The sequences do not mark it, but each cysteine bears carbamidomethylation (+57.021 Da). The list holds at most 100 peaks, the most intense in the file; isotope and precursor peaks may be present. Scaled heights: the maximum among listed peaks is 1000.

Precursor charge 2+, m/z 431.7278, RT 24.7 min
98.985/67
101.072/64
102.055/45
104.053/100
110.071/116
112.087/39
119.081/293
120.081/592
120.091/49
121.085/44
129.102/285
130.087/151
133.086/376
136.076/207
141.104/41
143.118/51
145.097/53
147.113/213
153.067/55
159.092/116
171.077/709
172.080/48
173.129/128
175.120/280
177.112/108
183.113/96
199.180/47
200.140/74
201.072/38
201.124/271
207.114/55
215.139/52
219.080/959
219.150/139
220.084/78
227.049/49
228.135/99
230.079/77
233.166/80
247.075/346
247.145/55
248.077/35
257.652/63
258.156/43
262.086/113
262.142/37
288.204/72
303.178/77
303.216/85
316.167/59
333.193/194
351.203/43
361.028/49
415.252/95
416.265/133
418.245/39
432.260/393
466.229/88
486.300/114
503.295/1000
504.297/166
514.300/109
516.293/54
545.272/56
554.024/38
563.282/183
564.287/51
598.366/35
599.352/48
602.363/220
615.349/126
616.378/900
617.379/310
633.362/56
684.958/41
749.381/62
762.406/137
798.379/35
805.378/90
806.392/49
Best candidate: DMLSLQR (prob. 95%)
Calculated monoisotopic mass: 861.4378 Da
Precursor error: +3.7 ppm
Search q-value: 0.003
Ion assignments:
101.072 → immonium Q
104.053 → immonium M
112.087 → immonium R-NH3
175.120 → y1
219.080 → a2
220.084 → a2 13C
247.075 → b2
248.077 → b2 13C
303.178 → y2
416.265 → y3
503.295 → y4
504.297 → y4 13C
598.366 → y5-H2O
599.352 → y5-NH3
616.378 → y5
617.379 → y5 13C

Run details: Experimental condition: organism: Plasmodium falciparum; strain: NF54; extract: streptavidin pull-down of biotinylated proteins; method: nanoLC-MS/MS Orbitrap Exploris 480 DDA positive mode. Enzymatic digestion was performed using trypsin. Fragmentation was carried out by HCD.